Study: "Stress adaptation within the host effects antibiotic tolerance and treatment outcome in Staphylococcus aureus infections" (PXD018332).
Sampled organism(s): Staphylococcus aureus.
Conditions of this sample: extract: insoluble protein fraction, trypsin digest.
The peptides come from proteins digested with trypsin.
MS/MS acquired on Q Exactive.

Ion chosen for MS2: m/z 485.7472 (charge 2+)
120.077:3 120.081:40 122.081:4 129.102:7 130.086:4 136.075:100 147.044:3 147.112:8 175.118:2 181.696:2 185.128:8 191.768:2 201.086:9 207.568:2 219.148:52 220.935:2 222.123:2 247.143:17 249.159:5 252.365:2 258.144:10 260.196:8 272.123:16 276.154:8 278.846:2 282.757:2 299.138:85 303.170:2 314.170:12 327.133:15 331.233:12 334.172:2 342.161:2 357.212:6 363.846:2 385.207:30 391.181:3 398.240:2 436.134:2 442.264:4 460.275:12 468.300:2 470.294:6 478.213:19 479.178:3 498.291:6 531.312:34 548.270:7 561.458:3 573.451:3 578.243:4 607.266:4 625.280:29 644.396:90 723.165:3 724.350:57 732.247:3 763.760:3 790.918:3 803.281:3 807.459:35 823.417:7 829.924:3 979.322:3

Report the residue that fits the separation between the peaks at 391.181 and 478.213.
The match is serine (S): gap 87.032, residue mass 87.032.

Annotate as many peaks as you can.
m/z 147.112: y1
m/z 276.154: y2
m/z 391.181: y3
m/z 478.213: y4
m/z 625.280: y5
m/z 724.350: y6
m/z 823.417: y7
m/z 247.143: b2
m/z 129.102: y1-H2O
m/z 130.086: y1-NH3
m/z 258.144: y2-H2O
m/z 607.266: y5-H2O
m/z 219.148: a2
m/z 334.172: int. VFS
m/z 479.178: int. FSDE
m/z 120.081: immonium F

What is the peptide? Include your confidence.
FVVFSDEK (99%)

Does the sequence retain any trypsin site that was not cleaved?
No site was missed.

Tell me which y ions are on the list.
y1, y2, y3, y4, y5, y6 and y7.

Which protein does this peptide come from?
Translation initiation factor IF-2 (infB, P65133), residues 459 to 466.